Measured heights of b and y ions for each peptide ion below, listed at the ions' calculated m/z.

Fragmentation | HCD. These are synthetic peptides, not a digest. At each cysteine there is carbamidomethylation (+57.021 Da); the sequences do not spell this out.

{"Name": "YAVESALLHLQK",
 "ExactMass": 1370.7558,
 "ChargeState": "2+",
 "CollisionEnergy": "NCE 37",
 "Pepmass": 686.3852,
 "mz_array": [147.11,235.11,275.17,334.18,388.26,455.28,463.22,519.80,525.31,550.25,569.33,638.40,751.48,822.52,909.55,984.51,1038.59,1137.66,1208.70],
 "intensity_array": [80,1000,110,90,120,10,20,20,350,10,30,170,100,100,260,20,230,110,40],
 "ann": ["y1","b2","y2","b3","y3","y8++","b4","y9++","y4","b5","y10++","y5","y6","y7","y8","b9","y9","y10","y11"]}

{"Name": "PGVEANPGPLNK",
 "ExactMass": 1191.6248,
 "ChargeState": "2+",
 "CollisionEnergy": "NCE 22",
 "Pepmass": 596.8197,
 "mz_array": [147.11,155.08,254.15,261.16,383.19,454.23,471.29,519.78,528.31,568.27,625.37,665.33,722.35,739.41,810.45,932.48,939.49,1038.56,1046.53,1095.58],
 "intensity_array": [80,180,260,140,290,200,150,50,70,500,1000,40,110,300,340,110,360,110,80,190],
 "ann": ["y1","b2","b3","y2","b4","b5","y4","y10++","y5","b6","y6","b7","b8","y7","y8","b10","y9","y10","b11","y11"]}

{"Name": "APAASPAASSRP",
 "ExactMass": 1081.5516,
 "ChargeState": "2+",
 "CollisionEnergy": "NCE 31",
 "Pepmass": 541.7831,
 "mz_array": [116.07,169.10,240.13,311.17,398.20,457.74,506.26,588.31,685.36,772.39,843.43,914.47],
 "intensity_array": [130,330,360,200,190,100,340,90,1000,430,290,430],
 "ann": ["y1","b2","b3","b4","b5","y10++","y11++","y6","y7","y8","y9","y10"]}